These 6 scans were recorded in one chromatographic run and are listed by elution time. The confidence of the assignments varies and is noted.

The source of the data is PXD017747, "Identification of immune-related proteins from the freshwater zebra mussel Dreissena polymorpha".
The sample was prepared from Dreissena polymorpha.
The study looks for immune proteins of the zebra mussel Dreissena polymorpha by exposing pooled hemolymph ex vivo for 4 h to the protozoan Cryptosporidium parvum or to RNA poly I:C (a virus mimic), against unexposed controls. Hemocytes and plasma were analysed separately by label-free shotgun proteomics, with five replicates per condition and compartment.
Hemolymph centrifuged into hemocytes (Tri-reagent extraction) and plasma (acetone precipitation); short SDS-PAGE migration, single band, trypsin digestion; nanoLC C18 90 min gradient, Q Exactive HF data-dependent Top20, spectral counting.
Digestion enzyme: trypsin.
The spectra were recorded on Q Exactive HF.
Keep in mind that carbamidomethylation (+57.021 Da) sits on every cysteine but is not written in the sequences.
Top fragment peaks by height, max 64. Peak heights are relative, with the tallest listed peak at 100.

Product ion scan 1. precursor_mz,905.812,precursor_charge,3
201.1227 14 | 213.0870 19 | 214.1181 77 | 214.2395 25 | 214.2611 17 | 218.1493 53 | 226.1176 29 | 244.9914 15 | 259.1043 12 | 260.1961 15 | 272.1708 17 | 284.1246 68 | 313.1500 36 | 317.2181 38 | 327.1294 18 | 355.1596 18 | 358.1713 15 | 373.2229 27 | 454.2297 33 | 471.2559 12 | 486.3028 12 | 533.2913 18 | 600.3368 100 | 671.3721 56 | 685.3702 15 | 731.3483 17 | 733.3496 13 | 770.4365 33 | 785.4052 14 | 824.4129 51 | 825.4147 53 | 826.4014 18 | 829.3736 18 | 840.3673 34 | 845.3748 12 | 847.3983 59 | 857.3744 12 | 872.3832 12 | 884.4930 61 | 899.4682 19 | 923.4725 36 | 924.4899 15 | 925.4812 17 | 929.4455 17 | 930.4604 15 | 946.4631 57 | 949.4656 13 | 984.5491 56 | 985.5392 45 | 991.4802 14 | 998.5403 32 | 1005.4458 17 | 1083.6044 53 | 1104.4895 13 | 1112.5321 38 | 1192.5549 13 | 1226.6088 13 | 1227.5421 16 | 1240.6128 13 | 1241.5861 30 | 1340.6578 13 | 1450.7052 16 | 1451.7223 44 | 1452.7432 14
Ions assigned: y(6) at 600.3368, b(2) at 214.1181, int(PAD) at 284.1246, y(17)(2+) at 884.4930, b(7) at 847.3983, b(8) at 946.4631, y(7) at 671.3721, y(10) at 984.5491, y(2) at 218.1493, y(11) at 1083.6044, y(3) at 317.2181, int(PQS) at 313.1500, int(EVPQ) at 454.2297, y(8) at 770.4365, y(19)(2+) at 998.5403, b(11)-NH3 at 1241.5861, int(PQ) at 226.1176, int(PFK) at 373.2229, p-NH3(3+) at 899.4682, int(APAD) at 355.1596, b(7)-H2O at 829.3736, b(8)-NH3 at 929.4455, int(PQSPFK) at 685.3702, int(DNK) at 358.1713, y(2)-NH3 at 201.1227, b(11)-H2O at 1240.6128, int(NKEV) at 471.2559
Peptide candidates:
- VNFDNKEVPQSPFKVDVVAPADVAK via the M+2 peak - 0.90
Mods: none

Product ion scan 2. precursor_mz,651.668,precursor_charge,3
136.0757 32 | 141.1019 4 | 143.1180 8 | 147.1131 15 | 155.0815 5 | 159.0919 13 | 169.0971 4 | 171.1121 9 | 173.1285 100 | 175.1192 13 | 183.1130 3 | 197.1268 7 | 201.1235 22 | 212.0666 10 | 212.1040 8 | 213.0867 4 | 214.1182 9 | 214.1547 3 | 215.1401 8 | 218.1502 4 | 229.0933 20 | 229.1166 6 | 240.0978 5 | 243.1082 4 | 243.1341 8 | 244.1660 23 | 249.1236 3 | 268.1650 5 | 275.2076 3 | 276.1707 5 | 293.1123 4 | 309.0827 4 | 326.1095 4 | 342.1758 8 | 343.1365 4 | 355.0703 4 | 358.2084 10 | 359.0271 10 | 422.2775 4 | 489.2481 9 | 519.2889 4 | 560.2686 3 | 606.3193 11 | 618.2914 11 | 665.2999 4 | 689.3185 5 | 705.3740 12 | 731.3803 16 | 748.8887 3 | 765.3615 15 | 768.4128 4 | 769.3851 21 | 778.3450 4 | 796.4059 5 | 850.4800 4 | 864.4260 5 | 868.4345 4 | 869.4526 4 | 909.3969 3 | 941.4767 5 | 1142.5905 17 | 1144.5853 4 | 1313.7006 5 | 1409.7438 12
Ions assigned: a(2) at 173.1285, imm. Y at 136.0757, b(2) at 201.1235, y(8) at 1142.5905, y(1) at 147.1131, imm. W at 159.0919, y(11)(2+) at 705.3740, y(11) at 1409.7438, int(PGL) at 268.1650, int(PGLYEE) at 689.3185, y(3) at 422.2775, y(6) at 850.4800, int(NNN) at 343.1365, y(2) at 275.2076, int(PGLYE) at 560.2686, b(2)-H2O at 183.1130
Peptide candidates:
- TVNNNPGLYEEWLFKK via the M+1 peak - 0.75
- TVNNN(+0.98)PGLYEEWLFKK - 0.05
- TVNN(+0.98)NPGLYEEWLFKK - 0.05

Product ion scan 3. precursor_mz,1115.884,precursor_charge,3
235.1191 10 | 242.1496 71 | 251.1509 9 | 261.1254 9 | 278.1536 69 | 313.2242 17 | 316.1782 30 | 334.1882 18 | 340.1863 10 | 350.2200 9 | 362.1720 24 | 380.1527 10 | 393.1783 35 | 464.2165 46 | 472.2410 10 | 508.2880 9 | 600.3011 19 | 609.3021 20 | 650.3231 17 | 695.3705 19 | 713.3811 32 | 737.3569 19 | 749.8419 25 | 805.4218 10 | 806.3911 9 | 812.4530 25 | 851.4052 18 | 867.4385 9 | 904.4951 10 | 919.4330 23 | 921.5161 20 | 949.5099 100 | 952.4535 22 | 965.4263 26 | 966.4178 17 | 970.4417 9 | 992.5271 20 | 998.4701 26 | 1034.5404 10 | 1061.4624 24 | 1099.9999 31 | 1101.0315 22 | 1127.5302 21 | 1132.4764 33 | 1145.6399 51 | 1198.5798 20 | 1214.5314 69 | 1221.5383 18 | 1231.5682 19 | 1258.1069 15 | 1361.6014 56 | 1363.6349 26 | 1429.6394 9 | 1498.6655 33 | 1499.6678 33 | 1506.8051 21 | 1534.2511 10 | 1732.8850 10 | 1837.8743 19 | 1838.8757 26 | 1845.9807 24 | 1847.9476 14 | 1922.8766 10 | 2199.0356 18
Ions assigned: b(10) at 949.5099, b(3) at 242.1496, y(11) at 1214.5314, y(2) at 278.1536, y(12) at 1361.6014, b(12) at 1145.6399, y(4) at 464.2165, y(3) at 393.1783, y(13) 13C at 1499.6678, y(13) at 1498.6655, b(8) at 713.3811, y(19)(2+) at 1099.9999, y(9) at 998.4701, y(16) 13C at 1838.8757, b(9) at 812.4530, y(13)(2+) at 749.8419, int(PYT) at 362.1720, b(18) at 1845.9807, y(16)(2+) at 919.4330, b(15) at 1506.8051, a(10) at 921.5161, b(8)-H2O at 695.3705, y(7) at 737.3569, b(7) at 600.3011, y(16) at 1837.8743, y(8) at 851.4052, y(19) at 2199.0356, int(VHP) at 334.1882, y(6) at 650.3231, y(22)-NH3(2+) at 1258.1069, int(HP) at 235.1191, b(17) at 1732.8850, int(PEL) at 340.1863, y(2)-NH3 at 261.1254, y(14)(2+) at 806.3911, int(LVH) at 350.2200, int(LH) at 251.1509
Peptide candidates:
- AGLVSGDLVHPVPYTPELHFSEFNSSVADMK via the M+2 peak - 0.99
Mods: none

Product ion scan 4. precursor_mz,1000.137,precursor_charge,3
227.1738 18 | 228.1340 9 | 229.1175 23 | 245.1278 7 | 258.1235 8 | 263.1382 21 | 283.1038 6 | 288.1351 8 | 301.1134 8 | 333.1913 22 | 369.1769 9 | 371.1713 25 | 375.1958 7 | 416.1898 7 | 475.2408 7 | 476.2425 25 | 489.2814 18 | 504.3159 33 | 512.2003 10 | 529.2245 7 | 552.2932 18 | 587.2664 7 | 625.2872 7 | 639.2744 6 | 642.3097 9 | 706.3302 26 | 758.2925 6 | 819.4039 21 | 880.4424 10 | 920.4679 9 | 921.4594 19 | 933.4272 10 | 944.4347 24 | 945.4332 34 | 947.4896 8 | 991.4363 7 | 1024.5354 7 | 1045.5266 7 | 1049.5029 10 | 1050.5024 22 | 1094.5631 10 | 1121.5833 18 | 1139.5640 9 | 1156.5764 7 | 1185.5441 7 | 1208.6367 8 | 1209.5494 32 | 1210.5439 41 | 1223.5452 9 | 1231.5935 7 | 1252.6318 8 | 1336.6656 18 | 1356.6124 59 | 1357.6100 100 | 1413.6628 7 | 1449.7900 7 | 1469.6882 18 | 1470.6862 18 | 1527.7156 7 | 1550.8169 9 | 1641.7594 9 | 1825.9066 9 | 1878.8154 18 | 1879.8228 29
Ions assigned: b(3)-H2O at 371.1713, y(2) at 333.1913, y(7) at 819.4039, y(4) at 489.2814, y(11) at 1336.6656, y(9) at 1094.5631, y(16) at 1825.9066, y(13) at 1550.8169, y(8) at 947.4896, y(18)(2+) at 1045.5266, y(12) at 1449.7900
Peptide candidates:
- TTWAYGDNTYGSMTIEIFKQSN(+0.98)GVWK - 0.85
- TTWAYGDNTYGSMTIEIFKQ(+0.98)SNGVWK - 0.05
Mods: deamidation on N22

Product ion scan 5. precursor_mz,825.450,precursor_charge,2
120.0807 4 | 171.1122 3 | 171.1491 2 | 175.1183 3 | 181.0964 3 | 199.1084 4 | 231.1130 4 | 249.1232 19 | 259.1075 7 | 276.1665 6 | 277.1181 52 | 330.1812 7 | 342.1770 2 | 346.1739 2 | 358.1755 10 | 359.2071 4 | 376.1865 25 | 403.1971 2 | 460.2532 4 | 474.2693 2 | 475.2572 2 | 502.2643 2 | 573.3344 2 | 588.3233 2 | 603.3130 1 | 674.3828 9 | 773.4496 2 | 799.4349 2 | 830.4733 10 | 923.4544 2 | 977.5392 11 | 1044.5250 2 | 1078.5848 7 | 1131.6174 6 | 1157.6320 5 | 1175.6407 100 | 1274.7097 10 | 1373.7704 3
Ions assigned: y(11) at 1175.6407, b(2) at 277.1181, b(3) at 376.1865, a(2) at 249.1232, y(9) at 977.5392, y(8) at 830.4733, y(12) at 1274.7097, b(3)-H2O at 358.1755, y(6) at 674.3828, b(2)-H2O at 259.1075, y(10) at 1078.5848, y(11)-H2O at 1157.6320, int(PT) at 199.1084, imm. F at 120.0807, int(PT-CO) at 171.1122, int(PT-H2O) at 181.0964, y(1) at 175.1183, y(13) at 1373.7704, y(11)(2+) at 588.3233, int(PTFG) at 403.1971, int(PTFGV) at 502.2643, y(7) at 773.4496, b(4) at 475.2572, int(PTF) at 346.1739
Peptide candidates:
- EFVVPTFGVEIVTGR - 0.75

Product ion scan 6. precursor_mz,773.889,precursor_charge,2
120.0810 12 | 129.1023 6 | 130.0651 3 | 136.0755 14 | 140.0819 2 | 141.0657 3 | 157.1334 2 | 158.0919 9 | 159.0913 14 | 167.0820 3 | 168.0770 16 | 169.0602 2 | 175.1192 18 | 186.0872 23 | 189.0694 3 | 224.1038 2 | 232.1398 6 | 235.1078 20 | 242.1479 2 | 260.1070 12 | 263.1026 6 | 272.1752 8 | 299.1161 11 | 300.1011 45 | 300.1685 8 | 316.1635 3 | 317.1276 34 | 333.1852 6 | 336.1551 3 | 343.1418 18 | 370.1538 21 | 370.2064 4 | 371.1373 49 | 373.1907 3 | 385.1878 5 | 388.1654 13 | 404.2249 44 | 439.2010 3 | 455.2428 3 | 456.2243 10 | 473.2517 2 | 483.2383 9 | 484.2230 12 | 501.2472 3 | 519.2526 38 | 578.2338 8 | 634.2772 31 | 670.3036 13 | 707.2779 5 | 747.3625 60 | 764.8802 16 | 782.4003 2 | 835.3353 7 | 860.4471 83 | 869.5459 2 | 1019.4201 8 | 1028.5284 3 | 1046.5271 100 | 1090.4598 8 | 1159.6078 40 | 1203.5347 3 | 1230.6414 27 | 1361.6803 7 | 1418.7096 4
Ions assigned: y(9) at 1046.5271, y(8) at 860.4471, y(7) at 747.3625, b(4)-NH3 at 371.1373, b(3)-NH3 at 300.1011, y(4) at 404.2249, y(10) at 1159.6078, y(5) at 519.2526, b(3) at 317.1276, y(6) at 634.2772, y(11) at 1230.6414, b(2) at 186.0872, b(4)-H2O at 370.1538, y(1) at 175.1192, b(2)-H2O at 168.0770, p-H2O(2+) at 764.8802, imm. W at 159.0913, b(6)-NH3 at 670.3036, b(4) at 388.1654, b(5)-NH3 at 484.2230, int(GMA) at 260.1070, b(3)-H2O at 299.1161, b(5)-H2O at 483.2383, a(2) at 158.0919, int(LW) at 300.1685, int(LW-CO) at 272.1752, y(12) at 1361.6803, y(3) at 333.1852, y(2) at 232.1398, y(13) at 1418.7096, b(5) at 501.2472, int(GMAL) at 373.1907, y(3)-NH3 at 316.1635, int(GM) at 189.0694, b(9) at 1028.5284, a(5) at 473.2517, b(7)-H2O at 782.4003, b(2)-NH3 at 169.0602
Peptide candidates:
- QGMALWLLDDATGR - 0.75